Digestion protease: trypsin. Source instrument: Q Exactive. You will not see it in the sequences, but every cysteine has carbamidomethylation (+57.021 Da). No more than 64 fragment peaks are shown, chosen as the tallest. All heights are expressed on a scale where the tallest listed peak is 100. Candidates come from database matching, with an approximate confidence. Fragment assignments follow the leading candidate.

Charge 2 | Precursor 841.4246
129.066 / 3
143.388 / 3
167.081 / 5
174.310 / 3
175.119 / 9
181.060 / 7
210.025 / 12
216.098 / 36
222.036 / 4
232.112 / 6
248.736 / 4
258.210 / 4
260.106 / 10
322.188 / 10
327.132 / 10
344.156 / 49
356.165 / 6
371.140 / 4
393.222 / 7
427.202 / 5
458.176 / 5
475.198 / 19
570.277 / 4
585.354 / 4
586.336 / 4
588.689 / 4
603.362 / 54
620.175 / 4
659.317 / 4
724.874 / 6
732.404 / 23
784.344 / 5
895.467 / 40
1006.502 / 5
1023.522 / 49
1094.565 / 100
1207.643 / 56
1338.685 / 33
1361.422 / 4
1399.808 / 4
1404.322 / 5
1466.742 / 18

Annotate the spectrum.
175.119: y1
322.188: y2
393.222: y3
603.362: y5
732.404: y6
895.467: y7
1023.522: y8
1094.565: y9
1207.643: y10
1338.685: y11
1466.742: y12
216.098: b2
344.156: b3
475.198: b4
659.317: b6
586.336: y5-NH3
1006.502: y8-NH3
724.874: y12-H2O 2+
327.132: b3-NH3
458.176: b4-NH3
570.277: b5-H2O
232.112: internal QM-CO
260.106: internal QM

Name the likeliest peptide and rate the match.
SQQMLAQYEPLAFR [confident, 99%]

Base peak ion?
At m/z 1094.565: y9, corresponding to the last 9 residues (AQYEPLAFR), charge 1+.

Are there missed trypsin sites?
No site was missed.

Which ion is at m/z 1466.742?
The ion at m/z 1466.742 is y12, corresponding to the last 12 residues (QMLAQYEPLAFR), charge 1+.

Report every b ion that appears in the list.
b2, b3, b4 and b6.